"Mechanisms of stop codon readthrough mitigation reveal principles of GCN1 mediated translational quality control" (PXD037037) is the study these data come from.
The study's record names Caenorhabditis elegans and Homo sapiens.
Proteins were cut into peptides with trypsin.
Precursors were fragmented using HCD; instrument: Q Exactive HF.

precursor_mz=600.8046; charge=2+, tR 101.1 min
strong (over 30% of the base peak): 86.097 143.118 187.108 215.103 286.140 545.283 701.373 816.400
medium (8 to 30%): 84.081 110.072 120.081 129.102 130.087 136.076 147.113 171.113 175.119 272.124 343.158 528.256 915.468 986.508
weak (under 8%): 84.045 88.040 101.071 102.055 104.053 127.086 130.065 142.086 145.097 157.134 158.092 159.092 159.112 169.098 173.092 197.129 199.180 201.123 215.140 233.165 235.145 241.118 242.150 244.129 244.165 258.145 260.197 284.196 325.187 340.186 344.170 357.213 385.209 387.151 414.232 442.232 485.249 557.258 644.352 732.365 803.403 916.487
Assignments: 175.119 [y1 +R], 545.283 [y4 +PSW], 644.352 [y5 +V], 701.373 [y6 +G], 816.400 [y7 +N(+0.98)], 915.468 [y8 +V], 986.508 [y9 +A], 215.103 [b2 +DV], 286.140 [b3 +A], 385.209 [b4 +V], 557.258 [b6 +N(+0.98)G], 158.092 [y1-NH3], 344.170 [y2-NH3], 528.256 [y4-NH3], 88.040 [a1], 187.108 [a2], 258.145 [a3], 357.213 [a4], 143.118 [int. VA-CO], 171.113 [int. VA], 197.129 [int. VP], 272.124 [int. VN(+0.98)G], 343.158 [int. AVN(+0.98)G], 159.092 [imm W]
Leading candidate: DVAVN(+0.98)GVPSWR
Match confidence: 99%
Mods: deamidation on N5
Chemical formula: C53H81N15O17
Calculated mass: 1199.5935 Da
Error: +1.0 ppm
Cleavages seen: 7 of 10
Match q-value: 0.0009
Protein: Sensory neuron membrane protein 2 (scav-3, Q9XTT3)